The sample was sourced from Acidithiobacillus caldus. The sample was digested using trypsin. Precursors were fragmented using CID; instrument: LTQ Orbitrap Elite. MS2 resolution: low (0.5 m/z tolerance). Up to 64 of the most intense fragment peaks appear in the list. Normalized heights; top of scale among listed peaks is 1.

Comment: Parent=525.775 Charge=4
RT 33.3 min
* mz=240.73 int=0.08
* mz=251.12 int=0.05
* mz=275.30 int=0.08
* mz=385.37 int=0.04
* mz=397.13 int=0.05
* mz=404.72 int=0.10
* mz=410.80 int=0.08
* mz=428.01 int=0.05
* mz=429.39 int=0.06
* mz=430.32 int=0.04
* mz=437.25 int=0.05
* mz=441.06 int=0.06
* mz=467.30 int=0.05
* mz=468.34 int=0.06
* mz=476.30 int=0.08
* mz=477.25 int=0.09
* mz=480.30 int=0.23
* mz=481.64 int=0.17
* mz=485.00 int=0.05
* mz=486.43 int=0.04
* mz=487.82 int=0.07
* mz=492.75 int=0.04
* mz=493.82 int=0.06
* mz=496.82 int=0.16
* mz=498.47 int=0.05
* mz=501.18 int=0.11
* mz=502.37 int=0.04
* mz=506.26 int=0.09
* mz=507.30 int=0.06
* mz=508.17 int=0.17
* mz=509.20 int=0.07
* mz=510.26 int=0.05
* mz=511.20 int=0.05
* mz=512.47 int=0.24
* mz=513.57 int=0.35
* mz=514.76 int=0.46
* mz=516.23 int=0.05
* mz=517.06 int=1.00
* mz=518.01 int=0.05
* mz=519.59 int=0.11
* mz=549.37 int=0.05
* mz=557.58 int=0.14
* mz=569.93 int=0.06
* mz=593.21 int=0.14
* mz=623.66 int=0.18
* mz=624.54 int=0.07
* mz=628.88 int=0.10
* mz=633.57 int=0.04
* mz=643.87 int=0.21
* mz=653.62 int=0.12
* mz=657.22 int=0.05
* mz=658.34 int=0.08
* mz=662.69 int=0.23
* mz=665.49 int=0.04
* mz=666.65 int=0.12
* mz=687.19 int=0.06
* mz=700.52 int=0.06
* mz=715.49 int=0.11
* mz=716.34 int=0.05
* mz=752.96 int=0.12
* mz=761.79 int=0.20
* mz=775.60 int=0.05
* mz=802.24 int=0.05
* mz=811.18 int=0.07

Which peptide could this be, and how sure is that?
EREQQGSTAIGHGVAVPHAR - 98%

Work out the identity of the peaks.
mz,ion
240.73,y4++
480.30,y4+
501.18,y10++
508.17,b15+++
557.58,y11++
593.21,y12++
715.49,y15++
761.79,b15++

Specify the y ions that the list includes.
y4, y10, y11, y12 and y15.

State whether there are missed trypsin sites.
missed=1; after R2.

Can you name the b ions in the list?
b15.

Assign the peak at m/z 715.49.
m/z 715.49: y15++, the last 15 residues (GSTAIGHGVAVPHAR), charge 2+.